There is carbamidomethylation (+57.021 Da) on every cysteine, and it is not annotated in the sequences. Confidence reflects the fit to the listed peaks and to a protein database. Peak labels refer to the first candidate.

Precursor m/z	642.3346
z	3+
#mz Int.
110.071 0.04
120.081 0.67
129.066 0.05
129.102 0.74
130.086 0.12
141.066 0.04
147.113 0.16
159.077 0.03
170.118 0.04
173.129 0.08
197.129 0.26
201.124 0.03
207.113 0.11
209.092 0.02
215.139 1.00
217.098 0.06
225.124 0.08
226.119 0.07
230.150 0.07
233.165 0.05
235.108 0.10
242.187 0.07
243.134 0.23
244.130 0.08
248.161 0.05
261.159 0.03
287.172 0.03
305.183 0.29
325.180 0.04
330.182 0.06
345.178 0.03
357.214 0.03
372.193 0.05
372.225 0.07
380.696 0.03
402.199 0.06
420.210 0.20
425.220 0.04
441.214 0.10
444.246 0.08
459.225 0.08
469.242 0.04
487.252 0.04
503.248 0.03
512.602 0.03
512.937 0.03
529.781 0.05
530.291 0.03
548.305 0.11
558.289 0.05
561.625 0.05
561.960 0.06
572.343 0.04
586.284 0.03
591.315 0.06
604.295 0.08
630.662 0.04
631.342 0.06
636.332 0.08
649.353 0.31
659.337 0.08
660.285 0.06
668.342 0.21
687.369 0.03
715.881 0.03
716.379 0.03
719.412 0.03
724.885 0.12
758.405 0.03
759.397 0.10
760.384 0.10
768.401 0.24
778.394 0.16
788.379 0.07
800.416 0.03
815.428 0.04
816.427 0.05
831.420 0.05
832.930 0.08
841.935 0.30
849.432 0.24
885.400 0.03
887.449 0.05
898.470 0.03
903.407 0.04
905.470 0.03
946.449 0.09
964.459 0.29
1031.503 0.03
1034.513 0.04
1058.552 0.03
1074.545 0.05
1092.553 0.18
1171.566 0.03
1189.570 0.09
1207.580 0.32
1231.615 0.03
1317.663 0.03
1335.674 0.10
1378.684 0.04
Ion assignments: no assignments
Likeliest peptide: no reliable match
Neutral mass: 1923.982 Da

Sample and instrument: Species: Borreliella burgdorferi. Experimental condition: run type: fraction series; strain: B31-5A4; extract: total proteome, high pH reversed-phase fractionation; fraction: fraction 12.